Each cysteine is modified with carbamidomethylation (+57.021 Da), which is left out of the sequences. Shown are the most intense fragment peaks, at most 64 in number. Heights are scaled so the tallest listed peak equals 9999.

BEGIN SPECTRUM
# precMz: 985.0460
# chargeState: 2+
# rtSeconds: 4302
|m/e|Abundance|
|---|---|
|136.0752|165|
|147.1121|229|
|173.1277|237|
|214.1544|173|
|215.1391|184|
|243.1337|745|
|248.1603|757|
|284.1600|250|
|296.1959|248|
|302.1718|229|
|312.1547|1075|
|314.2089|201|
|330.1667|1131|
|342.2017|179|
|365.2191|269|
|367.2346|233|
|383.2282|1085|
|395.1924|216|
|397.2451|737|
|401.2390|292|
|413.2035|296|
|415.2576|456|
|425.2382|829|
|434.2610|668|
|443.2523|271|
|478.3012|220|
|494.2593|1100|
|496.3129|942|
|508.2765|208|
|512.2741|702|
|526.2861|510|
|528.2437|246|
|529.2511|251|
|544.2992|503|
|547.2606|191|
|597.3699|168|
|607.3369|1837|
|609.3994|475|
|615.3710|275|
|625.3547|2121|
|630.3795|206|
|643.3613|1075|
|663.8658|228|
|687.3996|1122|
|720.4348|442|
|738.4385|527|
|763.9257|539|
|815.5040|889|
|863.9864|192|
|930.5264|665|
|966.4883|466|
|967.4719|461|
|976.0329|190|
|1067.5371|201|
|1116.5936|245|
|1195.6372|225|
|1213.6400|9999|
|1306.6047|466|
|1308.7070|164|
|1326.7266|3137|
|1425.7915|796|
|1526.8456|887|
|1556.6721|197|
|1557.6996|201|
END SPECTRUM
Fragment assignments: 147.1121: y1+, 215.1391: a2+, 243.1337: b2+, 248.1603: y2+, 284.1600: PVS internal, 296.1959: ITV-H2O internal, 302.1718: a3+, 312.1547: b3-H2O+, 314.2089: ITV internal, 330.1667: b3+, 383.2282: PVSV internal, 401.2390: SITV internal, 415.2576: a4+, 425.2382: b4-H2O+, 434.2610: y4+, 443.2523: b4+, 526.2861: b5-H2O+, 544.2992: b5+, 615.3710: a6+, 625.3547: b6-H2O+, 630.3795: y6+, 643.3613: b6+, 663.8658: y13++, 687.3996: y7+, 738.4385: b7-H2O+, 763.9257: y15++, 815.5040: y8+, 863.9864: y17++, 930.5264: y9+, 976.0329: precursor-H2O++, 1116.5936: y11+, 1195.6372: y12-H2O+, 1213.6400: y12+, 1308.7070: y13-H2O+, 1326.7266: y13+, 1425.7915: y14+, 1526.8456: y15+
Proposed sequence: LESITVLPADDKGPVSVTK (confidence 0.99)
Modified residues: none; Monoisotopic mass: 1968.0779 Da; Mass error: -0.2 ppm; Intensity explained: 75%; Measured neutral mass: 1968.077 Da

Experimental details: Biological source: Escherichia coli. Conditions of this sample: strain: K-12; material: cell pellet; medium: M9 minimal medium with glucose. Proteolysis: trypsin. The measurements used Q Exactive Plus as the mass spectrometer and HCD for fragmentation.